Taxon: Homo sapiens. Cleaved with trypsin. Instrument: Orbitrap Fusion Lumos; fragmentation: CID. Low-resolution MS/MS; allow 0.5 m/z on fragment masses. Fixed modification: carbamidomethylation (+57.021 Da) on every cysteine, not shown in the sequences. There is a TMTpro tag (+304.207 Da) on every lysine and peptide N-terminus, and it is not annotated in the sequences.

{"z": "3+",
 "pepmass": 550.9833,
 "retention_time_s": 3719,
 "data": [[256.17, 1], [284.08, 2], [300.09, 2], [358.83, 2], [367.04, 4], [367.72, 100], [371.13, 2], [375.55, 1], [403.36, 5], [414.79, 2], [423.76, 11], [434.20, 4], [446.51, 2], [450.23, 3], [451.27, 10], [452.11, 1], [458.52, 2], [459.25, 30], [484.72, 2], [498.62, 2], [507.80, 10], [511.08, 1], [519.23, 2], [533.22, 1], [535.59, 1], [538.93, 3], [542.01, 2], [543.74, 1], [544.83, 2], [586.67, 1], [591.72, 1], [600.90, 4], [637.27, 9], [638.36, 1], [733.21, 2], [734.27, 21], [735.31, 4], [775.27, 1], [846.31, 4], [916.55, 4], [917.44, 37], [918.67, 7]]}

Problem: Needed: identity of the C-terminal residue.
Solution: That is lysine (K).

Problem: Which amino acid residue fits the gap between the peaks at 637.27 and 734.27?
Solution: gap=97.00; residue=proline (P); residue mass=97.05

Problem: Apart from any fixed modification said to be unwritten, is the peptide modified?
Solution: Nope.

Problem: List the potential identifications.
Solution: EIPSDAPWK (0.99)

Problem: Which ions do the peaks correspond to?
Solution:
* 451.27 = y1
* 637.27 = y2
* 734.27 = y3
* 367.72 = y3^2
* 403.36 = y4^2
* 434.20 = b1
* 846.31 = b5
* 423.76 = b5^2
* 917.44 = b6
* 459.25 = b6^2
* 507.80 = b7^2
* 450.23 = b6-H2O^2
* 519.23 = a2
* 452.11 = y1+i
* 638.36 = y2+i
* 735.31 = y3+i

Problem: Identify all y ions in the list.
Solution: y1, y2, y3 and y4.

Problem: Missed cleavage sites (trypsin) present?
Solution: Missed sites: 0.